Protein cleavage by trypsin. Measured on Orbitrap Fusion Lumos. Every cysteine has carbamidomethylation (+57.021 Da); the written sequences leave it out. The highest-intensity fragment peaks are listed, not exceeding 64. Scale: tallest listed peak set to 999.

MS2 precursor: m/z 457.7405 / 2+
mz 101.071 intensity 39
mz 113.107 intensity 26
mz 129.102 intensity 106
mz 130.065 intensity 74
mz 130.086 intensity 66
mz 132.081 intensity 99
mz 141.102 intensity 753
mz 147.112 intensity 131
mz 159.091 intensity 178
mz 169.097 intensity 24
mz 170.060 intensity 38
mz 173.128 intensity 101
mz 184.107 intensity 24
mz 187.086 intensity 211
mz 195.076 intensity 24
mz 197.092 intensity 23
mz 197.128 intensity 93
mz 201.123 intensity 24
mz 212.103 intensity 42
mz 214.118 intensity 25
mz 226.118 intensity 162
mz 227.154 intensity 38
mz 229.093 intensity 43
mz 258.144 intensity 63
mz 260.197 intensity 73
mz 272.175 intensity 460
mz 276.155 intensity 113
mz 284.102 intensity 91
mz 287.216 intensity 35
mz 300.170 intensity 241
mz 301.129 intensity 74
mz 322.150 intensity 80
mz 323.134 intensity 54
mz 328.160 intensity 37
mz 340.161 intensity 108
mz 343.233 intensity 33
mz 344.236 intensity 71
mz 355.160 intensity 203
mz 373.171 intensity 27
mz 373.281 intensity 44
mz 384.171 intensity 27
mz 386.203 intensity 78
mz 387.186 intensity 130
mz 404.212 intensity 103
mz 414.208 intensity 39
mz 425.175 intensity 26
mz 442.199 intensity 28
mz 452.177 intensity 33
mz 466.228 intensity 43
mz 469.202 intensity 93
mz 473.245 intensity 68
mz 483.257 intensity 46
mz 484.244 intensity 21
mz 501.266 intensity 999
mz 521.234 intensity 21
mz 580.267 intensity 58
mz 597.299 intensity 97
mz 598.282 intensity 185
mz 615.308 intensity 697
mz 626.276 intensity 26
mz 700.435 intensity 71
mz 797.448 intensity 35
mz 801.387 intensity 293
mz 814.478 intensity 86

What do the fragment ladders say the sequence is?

Neutral precursor mass: 913.466 Da, from m/z 457.7405 at charge 2+.

From the C-terminus, the y series, with water plus one proton (19.018) as its origin:
y1 147.112: +128.094 = K
y2 276.155: +129.043 = E
y3 404.212: +128.057 = Q
y4 501.266: +97.054 = P
y5 615.308: +114.042 = N
y6 801.387: +186.079 = W
Subtracting the last y ion from MH+: 113.09 = L/I

Here is the b series, read from the N-terminus and starting from a proton (1.007):
b2 300.170: +299.163 = a gap (could be L/I + W, in either order)
b3 414.208: +114.038 = N

We match the spectrum to LWNPQEK, calculated mass 913.466 Da. Note that the steps do not separate L from I.

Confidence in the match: confident, 99%
Annotation: 101.07 immonium Q, 129.10 y1-H2O, 130.09 y1-NH3, 147.11 y1, 159.09 immonium W, 184.11 int NP-CO, 212.10 int NP, 226.12 int PQ, 258.14 y2-H2O, 272.18 a2, 276.16 y2, 300.17 b2, 301.13 int WN, 340.16 int NPQ, 355.16 int PQE, 386.20 y3-H2O, 387.19 y3-NH3, 404.21 y3, 414.21 b3, 469.20 int NPQE, 483.26 y4-H2O, 484.24 y4-NH3, 501.27 y4, 597.30 y5-H2O, 598.28 y5-NH3, 615.31 y5, 801.39 y6